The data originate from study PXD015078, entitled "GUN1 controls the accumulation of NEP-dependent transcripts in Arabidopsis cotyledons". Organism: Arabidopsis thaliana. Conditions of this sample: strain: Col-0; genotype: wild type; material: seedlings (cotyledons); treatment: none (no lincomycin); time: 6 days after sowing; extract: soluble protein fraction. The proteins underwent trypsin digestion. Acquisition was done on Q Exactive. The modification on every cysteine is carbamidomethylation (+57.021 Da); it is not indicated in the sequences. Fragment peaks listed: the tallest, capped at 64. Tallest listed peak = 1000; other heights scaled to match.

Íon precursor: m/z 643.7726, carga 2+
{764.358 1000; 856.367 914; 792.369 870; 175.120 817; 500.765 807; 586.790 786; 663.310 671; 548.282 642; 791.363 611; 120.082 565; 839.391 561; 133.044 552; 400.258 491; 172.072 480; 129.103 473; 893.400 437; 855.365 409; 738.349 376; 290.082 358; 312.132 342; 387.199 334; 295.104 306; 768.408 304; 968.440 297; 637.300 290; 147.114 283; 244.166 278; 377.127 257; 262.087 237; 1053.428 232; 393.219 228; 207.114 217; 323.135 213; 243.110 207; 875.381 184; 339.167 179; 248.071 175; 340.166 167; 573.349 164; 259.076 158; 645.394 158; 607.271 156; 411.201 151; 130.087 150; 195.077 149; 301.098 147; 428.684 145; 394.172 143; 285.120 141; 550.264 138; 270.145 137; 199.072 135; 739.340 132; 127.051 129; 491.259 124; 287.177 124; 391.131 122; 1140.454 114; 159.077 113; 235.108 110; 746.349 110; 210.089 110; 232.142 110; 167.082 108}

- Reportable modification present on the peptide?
  No, none to report.

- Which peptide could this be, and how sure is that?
  ASCETTSYPDR - firm

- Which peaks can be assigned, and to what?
  y(1) +R: 175.12
y(3) +PD: 387.20
y(4) +Y: 550.26
y(5) +S: 637.30
y(6) +T: 738.35
y(7) +T: 839.39
y(8) +E: 968.44
b(2) +AS: 159.08
y(7)-H2O++: 411.20
b(3)-H2O: 301.10
C(cam) immonium: 133.04

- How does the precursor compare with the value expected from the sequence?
  Computed m/z 643.7695, giving +4.8 ppm error.